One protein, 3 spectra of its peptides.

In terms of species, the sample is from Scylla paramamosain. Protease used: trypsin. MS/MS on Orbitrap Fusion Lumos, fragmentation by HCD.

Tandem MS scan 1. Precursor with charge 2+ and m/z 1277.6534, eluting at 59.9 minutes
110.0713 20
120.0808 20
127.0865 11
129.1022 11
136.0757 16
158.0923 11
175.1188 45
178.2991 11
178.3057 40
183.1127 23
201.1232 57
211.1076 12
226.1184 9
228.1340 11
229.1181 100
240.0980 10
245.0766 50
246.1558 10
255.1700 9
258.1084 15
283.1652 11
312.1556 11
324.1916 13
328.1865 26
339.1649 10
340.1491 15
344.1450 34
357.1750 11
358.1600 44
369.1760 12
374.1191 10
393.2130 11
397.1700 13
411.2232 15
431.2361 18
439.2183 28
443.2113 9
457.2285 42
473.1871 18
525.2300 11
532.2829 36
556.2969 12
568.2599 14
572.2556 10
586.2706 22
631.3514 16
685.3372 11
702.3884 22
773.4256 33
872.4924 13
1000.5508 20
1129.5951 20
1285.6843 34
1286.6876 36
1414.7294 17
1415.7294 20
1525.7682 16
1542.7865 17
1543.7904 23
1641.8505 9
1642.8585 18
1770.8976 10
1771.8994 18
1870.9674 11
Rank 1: EVLDEVVEVQEGVEQVAAVTGQAR
Match probability: 0.99
Interpreted peaks:
mz,ion
229.12,b2
201.12,a2
245.08,DE internal
175.12,y1
358.16,LDE internal
457.23,b4
532.28,y5
1286.69,y13 isotope
1285.68,y13
344.15,DEV internal
773.43,y8
439.22,b4-H2O
328.19,VLD internal
1543.79,y15 isotope
702.39,y7
586.27,b5
1415.73,y14 isotope
1000.55,y10
1129.60,y11
431.24,y4
1771.90,y17 isotope
1542.79,y15
1414.73,y14
631.35,y6
1525.77,y15-NH3
258.11,QE internal
340.15,LDE-H2O internal
568.26,b5-H2O
324.19,b3-H2O
872.49,y9
211.11,b2-H2O
228.13,VQ internal
685.34,b6
158.09,y1-NH3
357.18,EVQ internal
339.16,EVQ-H2O internal
246.16,y2
1770.90,y17
240.10,QE-H2O internal
1641.85,y16
443.21,DEVV internal

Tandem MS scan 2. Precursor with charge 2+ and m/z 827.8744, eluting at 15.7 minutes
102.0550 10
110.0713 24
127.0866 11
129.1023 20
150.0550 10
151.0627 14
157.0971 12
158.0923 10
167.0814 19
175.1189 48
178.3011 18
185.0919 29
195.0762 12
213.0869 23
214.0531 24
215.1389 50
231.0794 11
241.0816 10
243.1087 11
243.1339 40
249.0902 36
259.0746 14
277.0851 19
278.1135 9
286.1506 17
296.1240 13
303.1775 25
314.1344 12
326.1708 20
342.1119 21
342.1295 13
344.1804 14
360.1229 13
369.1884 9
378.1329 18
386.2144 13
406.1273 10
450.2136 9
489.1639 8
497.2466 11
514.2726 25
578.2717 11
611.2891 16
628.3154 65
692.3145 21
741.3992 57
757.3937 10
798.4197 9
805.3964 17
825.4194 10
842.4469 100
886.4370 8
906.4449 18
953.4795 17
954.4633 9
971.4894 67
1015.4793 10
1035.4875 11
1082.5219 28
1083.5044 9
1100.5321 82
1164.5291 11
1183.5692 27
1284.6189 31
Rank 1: IETM(ox)EETLNQM(ox)QR
Match probability: 0.99
Interpreted peaks:
mz,ion
842.45,y7-CH4SO
1100.53,y9-CH4SO
971.49,y8-CH4SO
628.32,y5-CH4SO
741.40,y6-CH4SO
215.14,a2
175.12,y1
243.13,b2
514.27,y4-CH4SO
303.18,y2
692.31,y5
326.17,b3-H2O
378.13,ETM(ox) internal
906.44,y7
286.15,y2-NH3
805.40,y6
344.18,b3
360.12,ETM(ox)-H2O internal
386.21,y3-CH4SO
578.27,y4
1164.53,y9
1035.49,y8
102.06,immonium E
158.09,y1-NH3
406.13,M(ox)EE internal
450.21,y3

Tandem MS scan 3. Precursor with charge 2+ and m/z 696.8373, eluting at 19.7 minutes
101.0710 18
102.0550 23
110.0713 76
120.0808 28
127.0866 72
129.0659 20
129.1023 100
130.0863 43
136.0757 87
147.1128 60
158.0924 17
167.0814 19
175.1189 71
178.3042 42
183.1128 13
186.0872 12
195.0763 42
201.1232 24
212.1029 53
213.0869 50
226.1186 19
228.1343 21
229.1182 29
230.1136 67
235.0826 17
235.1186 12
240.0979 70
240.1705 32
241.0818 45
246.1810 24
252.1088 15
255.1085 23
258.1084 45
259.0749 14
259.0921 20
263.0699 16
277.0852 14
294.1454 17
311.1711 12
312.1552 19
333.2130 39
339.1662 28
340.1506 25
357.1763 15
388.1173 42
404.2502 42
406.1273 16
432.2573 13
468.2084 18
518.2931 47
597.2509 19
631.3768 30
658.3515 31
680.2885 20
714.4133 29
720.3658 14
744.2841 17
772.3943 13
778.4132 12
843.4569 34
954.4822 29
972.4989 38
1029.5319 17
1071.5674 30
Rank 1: QEVEEM(ox)LNASVK
Match probability: 0.99
Interpreted peaks:
mz,ion
129.10,y1-H2O
240.10,b2-H2O
230.11,a2
147.11,y1
518.29,y5
258.11,b2
241.08,b2-NH3
130.09,y1-NH3
404.25,y4
388.12,EEM(ox)-H2O internal
333.21,y3
972.50,y9-CH4SO
843.46,y8-CH4SO
1071.57,y10-CH4SO
631.38,y6
714.41,y7-CH4SO
339.17,b3-H2O
340.15,b3-NH3
246.18,y2
102.06,immonium E
597.25,b5-H2O
101.07,a1
468.21,b4-H2O
744.28,b6-H2O
406.13,EEM(ox) internal
357.18,b3
778.41,y7

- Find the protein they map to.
  PLAC domain-containing protein (O3P69_012224, A0AAW0TD79).

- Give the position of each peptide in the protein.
  IETMEETLNQMQR (47-59), QEVEEMLNASVK (106-117), EVLDEVVEVQEGVEQVAAVTGQAR (138-161).

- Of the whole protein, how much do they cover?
  Covered residues: 49/313 (16%).